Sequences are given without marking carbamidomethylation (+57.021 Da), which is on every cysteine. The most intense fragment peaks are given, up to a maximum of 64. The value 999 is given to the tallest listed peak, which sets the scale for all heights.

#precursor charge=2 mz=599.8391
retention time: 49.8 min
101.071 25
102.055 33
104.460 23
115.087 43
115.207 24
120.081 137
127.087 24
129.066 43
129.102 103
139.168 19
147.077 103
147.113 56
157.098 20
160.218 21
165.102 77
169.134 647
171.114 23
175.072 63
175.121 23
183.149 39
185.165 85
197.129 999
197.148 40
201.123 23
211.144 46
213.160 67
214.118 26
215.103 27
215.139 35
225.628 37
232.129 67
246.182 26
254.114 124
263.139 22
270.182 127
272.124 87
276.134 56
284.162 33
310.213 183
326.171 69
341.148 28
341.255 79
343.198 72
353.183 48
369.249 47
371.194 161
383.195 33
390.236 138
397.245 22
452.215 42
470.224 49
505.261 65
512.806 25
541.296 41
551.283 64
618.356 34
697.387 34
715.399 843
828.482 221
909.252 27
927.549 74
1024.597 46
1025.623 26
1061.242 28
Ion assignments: {"y1 +K": 147.113, "y2 +V": 246.182, "y4 +GS": 390.236, "y5 +D": 505.261, "y7 +PL": 715.399, "y8 +I": 828.482, "y9 +V": 927.549, "y10 +P": 1024.597, "y10++": 512.806, "b2 +SS": 175.072, "b3 +P": 272.124, "b4 +V": 371.194, "y1-H2O": 129.102, "y7-H2O": 697.387, "b3-H2O": 254.114, "b4-H2O": 353.183, "a2": 147.077, "a4": 343.198, "internal SPV": 284.162, "internal PVI": 310.213, "internal PLD": 326.171, "internal PLDG": 383.195, "internal SPVI": 397.245, "internal PLDGS": 470.224}
Top candidate: SSPVIPLDGSVK
ID confidence: 99%
Mods: none
Theoretical neutral mass: 1197.6605 Da
Bond coverage: 8 of 11
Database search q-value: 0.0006
Neutral mass: 1197.664 Da
Stretches of unproven order: P6-L7, G9-S10

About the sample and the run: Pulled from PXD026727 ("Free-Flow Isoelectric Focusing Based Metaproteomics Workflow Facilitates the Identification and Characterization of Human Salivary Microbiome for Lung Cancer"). Cleaved with trypsin. For these measurements the instrument was Q Exactive Plus and fragmentation was done by HCD.